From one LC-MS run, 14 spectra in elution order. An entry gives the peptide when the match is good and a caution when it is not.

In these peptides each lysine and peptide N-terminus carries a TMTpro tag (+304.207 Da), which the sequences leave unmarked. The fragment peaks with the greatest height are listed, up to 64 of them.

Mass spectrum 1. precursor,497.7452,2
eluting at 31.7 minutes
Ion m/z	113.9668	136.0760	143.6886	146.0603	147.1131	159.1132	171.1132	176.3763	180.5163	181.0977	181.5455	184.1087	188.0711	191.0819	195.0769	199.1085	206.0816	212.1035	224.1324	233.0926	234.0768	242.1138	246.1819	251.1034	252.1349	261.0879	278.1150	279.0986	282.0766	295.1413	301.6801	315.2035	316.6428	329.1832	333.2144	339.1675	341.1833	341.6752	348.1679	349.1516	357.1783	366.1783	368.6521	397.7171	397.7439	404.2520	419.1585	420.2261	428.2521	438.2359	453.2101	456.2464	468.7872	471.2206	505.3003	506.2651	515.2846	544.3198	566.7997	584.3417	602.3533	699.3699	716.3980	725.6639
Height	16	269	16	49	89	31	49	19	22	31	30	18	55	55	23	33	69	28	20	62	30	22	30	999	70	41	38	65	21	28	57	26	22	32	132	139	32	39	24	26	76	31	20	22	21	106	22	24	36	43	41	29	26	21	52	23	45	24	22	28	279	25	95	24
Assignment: unassigned

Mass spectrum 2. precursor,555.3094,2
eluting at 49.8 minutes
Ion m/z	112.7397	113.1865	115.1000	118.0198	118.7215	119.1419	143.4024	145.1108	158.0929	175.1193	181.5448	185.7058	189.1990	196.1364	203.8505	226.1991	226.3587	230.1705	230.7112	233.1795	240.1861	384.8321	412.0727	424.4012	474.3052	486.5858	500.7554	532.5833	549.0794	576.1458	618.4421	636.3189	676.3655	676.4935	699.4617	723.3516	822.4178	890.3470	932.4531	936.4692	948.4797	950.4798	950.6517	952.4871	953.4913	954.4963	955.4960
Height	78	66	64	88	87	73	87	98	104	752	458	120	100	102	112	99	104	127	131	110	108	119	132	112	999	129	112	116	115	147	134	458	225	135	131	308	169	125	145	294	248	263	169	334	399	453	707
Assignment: ESDSVLR
Probability correct: 65%
Competing matches: none of these, probability 35%
Interpreted peaks:
m/z 158.0929: y1-NH3+
m/z 175.1193: y1+
m/z 474.3052: y4+
m/z 636.3189: b3+
m/z 676.3655: y6+
m/z 723.3516: b4+
m/z 822.4178: b5+

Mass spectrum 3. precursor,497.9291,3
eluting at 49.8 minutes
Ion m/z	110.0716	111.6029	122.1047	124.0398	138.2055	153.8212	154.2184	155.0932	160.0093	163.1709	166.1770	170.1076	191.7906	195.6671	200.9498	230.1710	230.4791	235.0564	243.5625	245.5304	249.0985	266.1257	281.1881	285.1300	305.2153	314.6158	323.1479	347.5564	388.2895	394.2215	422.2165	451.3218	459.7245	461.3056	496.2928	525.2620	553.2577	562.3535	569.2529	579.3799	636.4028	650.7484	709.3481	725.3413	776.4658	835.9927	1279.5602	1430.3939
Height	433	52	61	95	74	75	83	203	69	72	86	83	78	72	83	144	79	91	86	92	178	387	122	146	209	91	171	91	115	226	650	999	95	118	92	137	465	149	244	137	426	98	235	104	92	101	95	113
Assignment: no peptide assigned

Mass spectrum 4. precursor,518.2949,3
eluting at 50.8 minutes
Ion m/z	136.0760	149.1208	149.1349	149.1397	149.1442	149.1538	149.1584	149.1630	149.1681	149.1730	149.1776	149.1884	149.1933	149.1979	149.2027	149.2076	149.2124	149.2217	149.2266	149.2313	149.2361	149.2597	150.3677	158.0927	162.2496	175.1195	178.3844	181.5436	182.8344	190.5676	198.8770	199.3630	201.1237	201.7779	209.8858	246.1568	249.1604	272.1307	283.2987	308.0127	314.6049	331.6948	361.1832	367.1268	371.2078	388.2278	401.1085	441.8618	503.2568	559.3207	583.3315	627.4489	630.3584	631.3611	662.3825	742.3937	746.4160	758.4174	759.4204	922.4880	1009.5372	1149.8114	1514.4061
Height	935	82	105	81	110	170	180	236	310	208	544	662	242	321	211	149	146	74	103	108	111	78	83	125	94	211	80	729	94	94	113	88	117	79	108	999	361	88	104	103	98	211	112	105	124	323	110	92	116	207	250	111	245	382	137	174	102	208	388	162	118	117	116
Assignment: unassigned

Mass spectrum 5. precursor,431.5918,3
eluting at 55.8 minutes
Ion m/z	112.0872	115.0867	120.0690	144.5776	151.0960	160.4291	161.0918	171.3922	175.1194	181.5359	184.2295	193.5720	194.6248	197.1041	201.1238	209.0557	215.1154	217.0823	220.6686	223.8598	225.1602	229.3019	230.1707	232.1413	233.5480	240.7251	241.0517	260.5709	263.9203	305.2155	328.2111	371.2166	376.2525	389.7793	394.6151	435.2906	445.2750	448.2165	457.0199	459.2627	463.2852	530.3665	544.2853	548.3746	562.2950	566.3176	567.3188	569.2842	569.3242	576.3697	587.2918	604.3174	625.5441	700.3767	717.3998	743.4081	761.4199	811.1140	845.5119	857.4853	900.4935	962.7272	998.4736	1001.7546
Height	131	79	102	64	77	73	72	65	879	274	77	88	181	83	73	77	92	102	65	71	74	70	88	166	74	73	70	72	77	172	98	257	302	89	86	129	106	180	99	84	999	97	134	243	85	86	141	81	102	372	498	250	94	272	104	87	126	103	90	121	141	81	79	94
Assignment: ASLISEGRR
Probability correct: 90%
Interpreted peaks:
m/z 112.0872: immonium R-NH3
m/z 175.1194: y1+
m/z 194.6248: y3++
m/z 201.1238: int. SL
m/z 217.0823: int. SE
m/z 305.2155: cleaved tag
m/z 371.2166: y3-NH3+
m/z 376.2525: b1+
m/z 435.2906: a2+
m/z 445.2750: b2-H2O+
m/z 459.2627: y8++
m/z 463.2852: b2+
m/z 548.3746: a3+
m/z 576.3697: b3+
m/z 587.2918: y5-NH3+
m/z 604.3174: y5+
m/z 700.3767: y6-NH3+
m/z 717.3998: y6+
m/z 900.4935: y8-NH3+

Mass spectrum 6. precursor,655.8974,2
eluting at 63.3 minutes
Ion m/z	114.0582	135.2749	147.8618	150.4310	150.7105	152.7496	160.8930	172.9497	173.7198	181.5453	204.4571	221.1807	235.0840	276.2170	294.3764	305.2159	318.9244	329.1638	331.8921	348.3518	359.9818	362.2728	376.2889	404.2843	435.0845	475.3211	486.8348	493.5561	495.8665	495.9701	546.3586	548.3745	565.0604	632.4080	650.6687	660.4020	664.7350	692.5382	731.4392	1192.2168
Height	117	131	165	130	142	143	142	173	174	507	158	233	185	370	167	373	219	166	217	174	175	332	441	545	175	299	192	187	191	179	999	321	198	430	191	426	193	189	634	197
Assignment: unassigned

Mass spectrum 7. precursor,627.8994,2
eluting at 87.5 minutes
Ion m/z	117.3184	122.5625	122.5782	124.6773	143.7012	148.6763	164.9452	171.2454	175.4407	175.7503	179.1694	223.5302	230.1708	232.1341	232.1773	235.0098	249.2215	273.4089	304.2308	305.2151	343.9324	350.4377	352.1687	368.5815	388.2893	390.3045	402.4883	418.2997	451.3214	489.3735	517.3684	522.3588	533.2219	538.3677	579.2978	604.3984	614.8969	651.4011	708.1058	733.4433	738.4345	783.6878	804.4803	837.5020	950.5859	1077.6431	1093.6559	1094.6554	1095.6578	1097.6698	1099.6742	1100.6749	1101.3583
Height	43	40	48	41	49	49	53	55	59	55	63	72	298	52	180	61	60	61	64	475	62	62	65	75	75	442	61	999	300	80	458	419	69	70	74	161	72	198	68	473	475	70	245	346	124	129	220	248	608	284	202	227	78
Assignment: no reliable match

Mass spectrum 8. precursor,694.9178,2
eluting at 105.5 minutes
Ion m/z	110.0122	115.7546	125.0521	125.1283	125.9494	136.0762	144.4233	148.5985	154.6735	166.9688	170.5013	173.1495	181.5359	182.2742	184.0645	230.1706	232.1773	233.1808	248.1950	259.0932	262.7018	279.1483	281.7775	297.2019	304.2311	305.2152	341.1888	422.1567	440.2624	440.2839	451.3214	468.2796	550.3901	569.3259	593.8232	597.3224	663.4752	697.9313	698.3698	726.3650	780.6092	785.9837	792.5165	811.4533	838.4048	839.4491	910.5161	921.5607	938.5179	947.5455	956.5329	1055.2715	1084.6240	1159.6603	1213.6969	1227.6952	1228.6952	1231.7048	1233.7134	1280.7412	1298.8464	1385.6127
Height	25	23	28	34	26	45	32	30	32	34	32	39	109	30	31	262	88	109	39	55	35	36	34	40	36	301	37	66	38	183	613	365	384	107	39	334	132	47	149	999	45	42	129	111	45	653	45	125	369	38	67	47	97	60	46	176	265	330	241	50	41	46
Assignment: none found

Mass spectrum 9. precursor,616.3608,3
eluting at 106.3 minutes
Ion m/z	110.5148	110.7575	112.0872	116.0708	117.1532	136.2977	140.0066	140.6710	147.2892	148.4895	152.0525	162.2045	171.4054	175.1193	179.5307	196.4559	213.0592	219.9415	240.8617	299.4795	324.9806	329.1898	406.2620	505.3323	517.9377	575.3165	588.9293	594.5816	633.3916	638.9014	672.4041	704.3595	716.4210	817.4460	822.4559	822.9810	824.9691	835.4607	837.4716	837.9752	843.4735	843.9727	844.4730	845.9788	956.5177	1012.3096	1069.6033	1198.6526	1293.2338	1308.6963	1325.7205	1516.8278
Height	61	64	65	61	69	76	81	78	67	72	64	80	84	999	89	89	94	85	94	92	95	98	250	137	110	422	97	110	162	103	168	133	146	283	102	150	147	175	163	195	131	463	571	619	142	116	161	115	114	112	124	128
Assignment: TVQQLRLEASIER
Probability correct: 98%
Interpreted peaks:
m/z 112.0872: immonium R-NH3
m/z 175.1193: y1+
m/z 406.2620: b1+
m/z 505.3323: b2+
m/z 575.3165: y5+
m/z 633.3916: b3+
m/z 672.4041: b9++
m/z 704.3595: y6+
m/z 817.4460: y7+
m/z 956.5177: y8-NH3+
m/z 1069.6033: y9-NH3+
m/z 1325.7205: y11-NH3+

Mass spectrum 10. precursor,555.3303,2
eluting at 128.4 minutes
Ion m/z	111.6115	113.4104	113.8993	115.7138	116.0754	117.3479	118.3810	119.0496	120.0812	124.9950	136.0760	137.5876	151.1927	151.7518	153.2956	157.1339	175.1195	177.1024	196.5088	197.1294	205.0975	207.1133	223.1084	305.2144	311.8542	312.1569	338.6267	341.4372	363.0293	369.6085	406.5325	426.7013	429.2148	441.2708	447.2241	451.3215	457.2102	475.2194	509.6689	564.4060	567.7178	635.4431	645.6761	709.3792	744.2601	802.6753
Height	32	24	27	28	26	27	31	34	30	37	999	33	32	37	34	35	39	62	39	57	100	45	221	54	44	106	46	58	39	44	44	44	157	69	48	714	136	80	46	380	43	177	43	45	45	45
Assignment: unassigned

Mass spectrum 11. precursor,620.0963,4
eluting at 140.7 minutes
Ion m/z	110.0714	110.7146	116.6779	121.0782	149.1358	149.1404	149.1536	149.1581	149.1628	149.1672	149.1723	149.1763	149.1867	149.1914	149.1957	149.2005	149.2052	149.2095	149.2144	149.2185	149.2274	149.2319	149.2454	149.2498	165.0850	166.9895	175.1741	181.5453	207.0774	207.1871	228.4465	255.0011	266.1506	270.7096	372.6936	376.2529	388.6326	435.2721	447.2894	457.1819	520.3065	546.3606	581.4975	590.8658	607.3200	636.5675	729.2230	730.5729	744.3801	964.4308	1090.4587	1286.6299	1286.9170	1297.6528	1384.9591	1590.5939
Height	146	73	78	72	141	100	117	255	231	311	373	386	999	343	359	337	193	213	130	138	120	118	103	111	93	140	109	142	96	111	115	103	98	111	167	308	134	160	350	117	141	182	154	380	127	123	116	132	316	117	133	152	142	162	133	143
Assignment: AGSLKDPLLDDHGDFIR
Probability correct: 90%
Interpreted peaks:
m/z 110.0714: immonium H
m/z 372.6936: y6++
m/z 376.2529: b1+
m/z 435.2721: y3+
m/z 520.3065: b3+
m/z 590.8658: b6++
m/z 607.3200: y5+
m/z 744.3801: y6+
m/z 1297.6528: y11+

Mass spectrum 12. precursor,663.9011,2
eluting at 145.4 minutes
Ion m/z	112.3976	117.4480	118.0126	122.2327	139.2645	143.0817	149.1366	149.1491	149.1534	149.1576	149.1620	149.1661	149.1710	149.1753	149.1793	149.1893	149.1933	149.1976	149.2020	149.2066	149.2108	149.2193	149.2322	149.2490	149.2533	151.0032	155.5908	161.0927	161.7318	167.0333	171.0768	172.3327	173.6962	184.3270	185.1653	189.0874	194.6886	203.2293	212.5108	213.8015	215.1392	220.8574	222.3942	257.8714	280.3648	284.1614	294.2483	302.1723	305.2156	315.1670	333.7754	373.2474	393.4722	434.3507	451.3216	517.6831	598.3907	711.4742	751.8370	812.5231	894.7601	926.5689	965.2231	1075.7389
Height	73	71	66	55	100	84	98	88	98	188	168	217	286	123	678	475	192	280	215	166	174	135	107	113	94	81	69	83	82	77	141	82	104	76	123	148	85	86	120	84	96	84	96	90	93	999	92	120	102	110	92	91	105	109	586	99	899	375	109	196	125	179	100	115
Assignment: unidentified

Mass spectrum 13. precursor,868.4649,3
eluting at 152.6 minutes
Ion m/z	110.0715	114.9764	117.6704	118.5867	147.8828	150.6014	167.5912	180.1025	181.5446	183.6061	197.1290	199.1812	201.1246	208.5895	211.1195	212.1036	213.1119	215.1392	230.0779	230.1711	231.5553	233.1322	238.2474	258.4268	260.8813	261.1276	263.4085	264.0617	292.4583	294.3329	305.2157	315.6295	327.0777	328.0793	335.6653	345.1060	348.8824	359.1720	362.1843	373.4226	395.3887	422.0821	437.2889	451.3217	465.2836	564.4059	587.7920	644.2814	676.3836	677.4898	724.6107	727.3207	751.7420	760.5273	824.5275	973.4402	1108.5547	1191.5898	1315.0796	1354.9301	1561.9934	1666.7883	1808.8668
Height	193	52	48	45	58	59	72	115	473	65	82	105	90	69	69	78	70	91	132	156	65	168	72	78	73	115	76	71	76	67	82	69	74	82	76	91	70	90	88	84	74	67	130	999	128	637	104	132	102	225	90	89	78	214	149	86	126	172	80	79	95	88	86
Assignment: no confident match

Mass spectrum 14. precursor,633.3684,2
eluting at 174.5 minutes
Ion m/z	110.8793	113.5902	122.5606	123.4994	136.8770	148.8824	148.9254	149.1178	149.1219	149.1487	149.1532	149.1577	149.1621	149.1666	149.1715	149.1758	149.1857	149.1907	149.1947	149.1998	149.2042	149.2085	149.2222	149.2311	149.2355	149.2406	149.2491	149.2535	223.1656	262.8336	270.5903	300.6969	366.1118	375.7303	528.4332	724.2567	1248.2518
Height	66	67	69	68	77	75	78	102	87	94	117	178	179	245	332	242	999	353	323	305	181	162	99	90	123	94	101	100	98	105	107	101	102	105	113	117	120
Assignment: unassigned

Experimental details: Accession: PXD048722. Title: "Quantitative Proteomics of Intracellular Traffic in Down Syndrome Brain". Organism: Mus musculus. The study asks whether chronic fluoxetine treatment in young adulthood changes the synaptic proteome of the cerebral cortex in the Ts65Dn Down syndrome mouse model compared with euploid littermates. Male trisomic and euploid mice received fluoxetine or water from 28 to 88 days of age (4 per group), and synaptic fractions were compared by multiplexed quantitative proteomics. Conditions of this sample: strain: Ts65Dn x B6C3F1 offspring; material: cerebral cortex synaptic fraction; extract: Triton-insoluble synaptic fraction. Protease: trypsin. Data acquired on Orbitrap Fusion.